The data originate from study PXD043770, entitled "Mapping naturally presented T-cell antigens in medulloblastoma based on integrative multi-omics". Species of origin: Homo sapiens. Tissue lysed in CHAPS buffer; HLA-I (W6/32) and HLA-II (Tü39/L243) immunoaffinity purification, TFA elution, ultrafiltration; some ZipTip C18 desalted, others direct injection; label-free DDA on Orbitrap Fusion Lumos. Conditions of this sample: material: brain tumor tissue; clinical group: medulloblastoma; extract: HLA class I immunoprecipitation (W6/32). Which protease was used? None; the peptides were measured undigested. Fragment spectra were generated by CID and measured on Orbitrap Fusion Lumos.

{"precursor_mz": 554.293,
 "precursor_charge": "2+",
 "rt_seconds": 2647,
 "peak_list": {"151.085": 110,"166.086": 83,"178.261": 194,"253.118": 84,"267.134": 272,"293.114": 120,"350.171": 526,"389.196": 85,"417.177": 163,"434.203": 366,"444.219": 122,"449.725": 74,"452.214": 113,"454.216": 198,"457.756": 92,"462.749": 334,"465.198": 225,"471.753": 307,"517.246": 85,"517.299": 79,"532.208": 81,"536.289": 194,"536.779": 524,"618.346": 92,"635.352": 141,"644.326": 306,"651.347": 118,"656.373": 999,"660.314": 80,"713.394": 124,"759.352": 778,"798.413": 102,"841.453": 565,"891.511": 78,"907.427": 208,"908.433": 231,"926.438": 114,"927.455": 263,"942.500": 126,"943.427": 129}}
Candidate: SEARLVGQTF [secure]
Mods: none; Formula: C48H78N14O16; Theoretical neutral mass: 1106.5720 Da; Backbone bonds with an ion: 6 of 9; From protein: NHS-like protein 2 (NHSL2, Q5HYW2); Protein's organism: Homo sapiens; Residues whose order the peaks leave open: S1-E2, A3-R4, L5-V6
Assignments: 166.09 = y1, 267.13 = y2, 434.20 = y4-H2O, 444.22 = b4, 452.21 = y4, 462.75 = b9-H2O^2, 471.75 = b9^2, 656.37 = b6, 713.39 = b7, 841.45 = b8, 891.51 = y8, 942.50 = b9